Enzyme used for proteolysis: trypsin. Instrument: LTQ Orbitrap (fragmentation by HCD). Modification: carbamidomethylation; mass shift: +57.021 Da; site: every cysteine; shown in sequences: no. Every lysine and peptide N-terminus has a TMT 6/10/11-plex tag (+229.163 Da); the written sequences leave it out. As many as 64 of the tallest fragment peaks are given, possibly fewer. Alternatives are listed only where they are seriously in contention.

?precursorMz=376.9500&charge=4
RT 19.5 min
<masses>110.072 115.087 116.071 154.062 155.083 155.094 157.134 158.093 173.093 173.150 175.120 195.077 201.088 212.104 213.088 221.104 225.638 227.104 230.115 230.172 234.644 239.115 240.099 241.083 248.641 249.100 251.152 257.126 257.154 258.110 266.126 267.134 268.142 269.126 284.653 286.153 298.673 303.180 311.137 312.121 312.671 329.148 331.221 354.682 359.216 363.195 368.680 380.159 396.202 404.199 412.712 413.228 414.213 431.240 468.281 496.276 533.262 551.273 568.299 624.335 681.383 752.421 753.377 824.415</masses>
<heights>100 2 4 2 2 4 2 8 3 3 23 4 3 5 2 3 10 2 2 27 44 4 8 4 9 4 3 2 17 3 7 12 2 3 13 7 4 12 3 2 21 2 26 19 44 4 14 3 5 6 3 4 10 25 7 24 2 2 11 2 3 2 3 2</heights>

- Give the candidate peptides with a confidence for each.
  1) EHQEALHQQR [near certain, 99%]

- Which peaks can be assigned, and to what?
  110.072 -> Imm-H | 158.093 -> y1-NH3+ | 173.093 -> int EA-CO | 175.120 -> y1+ | 201.088 -> int EA | 230.115 -> int QE-CO | 230.172 -> tag ion | 240.099 -> int QE-H2O | 248.641 -> b2++ | 251.152 -> int LH | 257.126 -> int QQ | 258.110 -> int QE | 266.126 -> int HQ | 284.653 -> y4++ | 286.153 -> y2-NH3+ | 303.180 -> y2+ | 311.137 -> int QEA-H2O | 312.671 -> b3++ | 329.148 -> int QEA | 331.221 -> a1+ | 359.216 -> b1+ | 368.680 -> b4-NH3++ | 404.199 -> b5-NH3++ | 412.712 -> b5++ | 413.228 -> y3-H2O+ | 414.213 -> y3-NH3+ | 431.240 -> y3+ | 468.281 -> a2+ | 496.276 -> b2+ | 551.273 -> y4-NH3+ | 568.299 -> y4+ | 624.335 -> b3+ | 681.383 -> y5+ | 752.421 -> y6+ | 753.377 -> b4+ | 824.415 -> b5+

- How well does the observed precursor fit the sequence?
  The calculated value is m/z 376.9509, and the resulting error is -2.4 ppm.

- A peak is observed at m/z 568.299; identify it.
  The identity of the m/z 568.299 peak is y4+: the last 4 residues (HQQR), charge 1+.

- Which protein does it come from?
  Golgi integral membrane protein 4 (GOLIM4, O00461, Homo sapiens), residues 429 to 438; it is shared, with other genes numbering 1.